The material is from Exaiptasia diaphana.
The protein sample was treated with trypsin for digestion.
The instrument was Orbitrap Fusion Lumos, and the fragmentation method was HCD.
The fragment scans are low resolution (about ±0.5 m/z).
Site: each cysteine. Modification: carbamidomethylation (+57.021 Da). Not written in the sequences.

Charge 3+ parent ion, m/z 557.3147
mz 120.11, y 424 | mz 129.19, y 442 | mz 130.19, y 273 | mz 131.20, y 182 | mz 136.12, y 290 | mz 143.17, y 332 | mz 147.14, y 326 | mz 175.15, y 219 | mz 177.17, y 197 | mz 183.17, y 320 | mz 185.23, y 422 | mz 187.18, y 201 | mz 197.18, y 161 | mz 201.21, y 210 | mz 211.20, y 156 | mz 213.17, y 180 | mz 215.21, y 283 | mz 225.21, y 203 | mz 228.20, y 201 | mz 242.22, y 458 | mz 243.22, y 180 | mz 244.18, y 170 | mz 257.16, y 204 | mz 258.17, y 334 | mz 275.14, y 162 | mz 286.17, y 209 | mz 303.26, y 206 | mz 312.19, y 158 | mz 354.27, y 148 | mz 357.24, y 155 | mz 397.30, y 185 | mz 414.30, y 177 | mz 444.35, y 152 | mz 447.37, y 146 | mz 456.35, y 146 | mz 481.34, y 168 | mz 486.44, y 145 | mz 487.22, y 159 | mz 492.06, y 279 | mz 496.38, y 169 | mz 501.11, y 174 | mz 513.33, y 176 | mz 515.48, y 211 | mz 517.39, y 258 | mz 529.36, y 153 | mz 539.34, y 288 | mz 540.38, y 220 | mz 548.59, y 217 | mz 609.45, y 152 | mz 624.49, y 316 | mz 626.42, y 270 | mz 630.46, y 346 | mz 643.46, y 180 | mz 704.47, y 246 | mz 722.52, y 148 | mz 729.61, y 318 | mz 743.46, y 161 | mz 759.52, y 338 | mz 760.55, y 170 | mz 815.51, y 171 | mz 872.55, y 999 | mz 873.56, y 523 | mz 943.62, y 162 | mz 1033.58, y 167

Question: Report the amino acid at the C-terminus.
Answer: Arginine, i.e. R.

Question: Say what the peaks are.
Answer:
- y1, 175.15
- y2, 303.26
- y4, 515.48
- y4 2+, 258.17
- y5, 643.46
- y7, 815.51
- y9, 1033.58
- y9 2+, 517.39
- y11 2+, 624.49
- y13 2+, 729.61
- b2, 213.17
- y2-NH3, 286.17
- a2, 185.23
- F immonium, 120.11

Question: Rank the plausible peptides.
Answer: VIPITIAFGDQPDKR 99%

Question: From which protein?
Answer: Uncharacterized protein (A0A913X2R4), residues 1246 to 1260.